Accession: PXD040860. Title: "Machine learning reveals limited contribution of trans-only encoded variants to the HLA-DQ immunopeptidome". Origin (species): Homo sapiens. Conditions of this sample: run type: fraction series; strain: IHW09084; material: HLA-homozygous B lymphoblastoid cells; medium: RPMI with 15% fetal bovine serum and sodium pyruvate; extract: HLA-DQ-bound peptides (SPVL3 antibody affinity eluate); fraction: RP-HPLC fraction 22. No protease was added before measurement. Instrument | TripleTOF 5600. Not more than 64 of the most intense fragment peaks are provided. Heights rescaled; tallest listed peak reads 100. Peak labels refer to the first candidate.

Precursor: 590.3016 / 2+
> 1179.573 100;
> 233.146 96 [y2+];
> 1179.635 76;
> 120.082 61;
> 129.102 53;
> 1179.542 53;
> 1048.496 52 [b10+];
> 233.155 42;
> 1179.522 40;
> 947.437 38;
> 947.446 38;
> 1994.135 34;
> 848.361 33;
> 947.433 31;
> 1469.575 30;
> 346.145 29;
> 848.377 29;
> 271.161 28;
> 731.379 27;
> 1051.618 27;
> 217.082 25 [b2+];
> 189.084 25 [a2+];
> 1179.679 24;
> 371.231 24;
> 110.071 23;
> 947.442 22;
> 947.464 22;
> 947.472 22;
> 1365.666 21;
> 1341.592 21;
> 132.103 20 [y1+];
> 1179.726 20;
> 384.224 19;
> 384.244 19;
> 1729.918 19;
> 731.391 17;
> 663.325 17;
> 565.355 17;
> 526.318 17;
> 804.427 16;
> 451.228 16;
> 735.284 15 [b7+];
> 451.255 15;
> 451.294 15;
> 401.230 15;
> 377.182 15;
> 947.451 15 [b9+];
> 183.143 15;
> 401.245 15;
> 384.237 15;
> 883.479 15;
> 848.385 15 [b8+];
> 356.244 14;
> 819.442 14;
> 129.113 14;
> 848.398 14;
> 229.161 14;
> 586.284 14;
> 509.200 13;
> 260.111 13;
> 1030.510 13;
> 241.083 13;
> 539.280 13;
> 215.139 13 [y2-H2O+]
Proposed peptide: SEDGM[Oxidation]KALVTL (very high, 99%)
Mods: oxidation on M5; Monoisotopic mass: 1178.5853 Da; Precursor mass error: +2.8 ppm; Cleavages seen: 5 of 10; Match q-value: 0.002; Source protein: Replication factor C subunit 5 (RFC5, P40937); Residues: 198-208; Species: Homo sapiens; Measured neutral mass: 1178.589 Da; Stretches of unproven order: S1-E2, D3-A7